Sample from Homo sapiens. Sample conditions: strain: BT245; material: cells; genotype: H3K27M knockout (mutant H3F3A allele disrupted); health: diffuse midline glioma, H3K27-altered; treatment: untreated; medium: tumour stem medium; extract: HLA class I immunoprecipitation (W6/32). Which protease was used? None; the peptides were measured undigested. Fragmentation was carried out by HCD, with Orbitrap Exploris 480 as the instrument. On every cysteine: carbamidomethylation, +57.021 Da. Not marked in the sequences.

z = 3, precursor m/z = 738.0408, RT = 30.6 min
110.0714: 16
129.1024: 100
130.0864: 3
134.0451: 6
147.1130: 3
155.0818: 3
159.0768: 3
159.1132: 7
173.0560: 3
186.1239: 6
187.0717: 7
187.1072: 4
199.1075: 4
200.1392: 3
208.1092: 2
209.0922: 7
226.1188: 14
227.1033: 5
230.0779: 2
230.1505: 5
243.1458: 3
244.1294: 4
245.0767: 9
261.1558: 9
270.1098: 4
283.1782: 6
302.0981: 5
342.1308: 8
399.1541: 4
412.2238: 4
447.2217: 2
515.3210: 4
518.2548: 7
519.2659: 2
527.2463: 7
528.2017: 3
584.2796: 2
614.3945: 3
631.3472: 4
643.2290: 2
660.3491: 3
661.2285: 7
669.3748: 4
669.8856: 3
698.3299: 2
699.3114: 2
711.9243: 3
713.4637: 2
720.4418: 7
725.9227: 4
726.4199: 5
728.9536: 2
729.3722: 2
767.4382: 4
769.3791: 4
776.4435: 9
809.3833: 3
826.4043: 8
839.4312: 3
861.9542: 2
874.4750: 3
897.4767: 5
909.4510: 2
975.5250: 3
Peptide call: SVTKVVVHKETEITPEDGED (strong, 90%)
Modifications: none
Calculated monoisotopic mass: 2211.0907 Da
Precursor error: +4.5 ppm
Matched intensity: 27%
From protein: Band 4.1-like protein 3 (EPB41L3, Q9Y2J2)
Location: 1068-1087
Observed mass: 2211.101 Da
Labelled peaks: 134.0451 (y1 +D) | 661.2285 (y6) | 187.1072 (b2 +SV) | 515.3210 (b5 +TKV) | 614.3945 (b6 +V) | 713.4637 (b7 +V) | 669.3748 (b12^2+) | 725.9227 (b13^2+ +I) | 776.4435 (b14^2+ +T) | 975.5250 (b18^2+) | 245.0767 (y2-18) | 302.0981 (y3-18) | 643.2290 (y6-18) | 767.4382 (b14-18^2+) | 159.1132 (a2) | 342.1308 (PED internal) | 399.1541 (PEDG internal) | 110.0714 (Imm-H) | 726.4199 (b13^2+ M+1)